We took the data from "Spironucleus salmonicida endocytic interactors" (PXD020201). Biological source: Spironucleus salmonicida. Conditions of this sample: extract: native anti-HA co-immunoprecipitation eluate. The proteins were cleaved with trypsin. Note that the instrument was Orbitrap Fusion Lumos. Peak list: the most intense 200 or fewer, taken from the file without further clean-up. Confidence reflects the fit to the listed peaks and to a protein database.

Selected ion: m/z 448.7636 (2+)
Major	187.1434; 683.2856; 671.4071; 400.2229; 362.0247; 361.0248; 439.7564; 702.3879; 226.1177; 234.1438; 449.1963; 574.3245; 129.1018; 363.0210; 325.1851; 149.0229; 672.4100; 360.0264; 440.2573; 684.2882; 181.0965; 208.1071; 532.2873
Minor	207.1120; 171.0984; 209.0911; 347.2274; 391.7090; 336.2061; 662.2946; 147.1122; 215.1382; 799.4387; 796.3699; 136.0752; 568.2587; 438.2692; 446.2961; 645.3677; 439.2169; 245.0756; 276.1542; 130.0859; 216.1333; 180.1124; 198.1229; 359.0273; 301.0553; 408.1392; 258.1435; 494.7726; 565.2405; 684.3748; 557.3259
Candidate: QPPQVISK [firm]
Molecular formula: C40H69N11O12; Calculated monoisotopic mass: 895.5127 Da; Mass error: -0.1 ppm; Share of listed intensity explained: 36%; Backbone bonds with an ion: 5 of 7; From protein: FeFe-hydrogenase 1 (SS50377_12678, K7R8M5); Species: Spironucleus salmonicida; Neutral mass: 895.513 Da
Ion assignments:
ion	m/z
y1-18	129.1018
y1-17	130.0859
y1	147.1122
a2	198.1229
b2-18	208.1071
b2-17	209.0911
y4-17^2	215.1382
y2-18	216.1333
b2	226.1177
y2	234.1438
y6^2	336.2061
y3	347.2274
int. PQVI	438.2692
p-18^2	439.7564
p-18^2 iso1	440.2573
y4	446.2961
b5-18	532.2873
y5-17	557.3259
b6-18	645.3677
y6	671.4071
y6 iso1	672.4100
Likely co-fragmented peptide: VPQASQLR (2+, m/z 449.76): b3 325.1851, y5 574.3245, y6 702.3879, y7 799.4387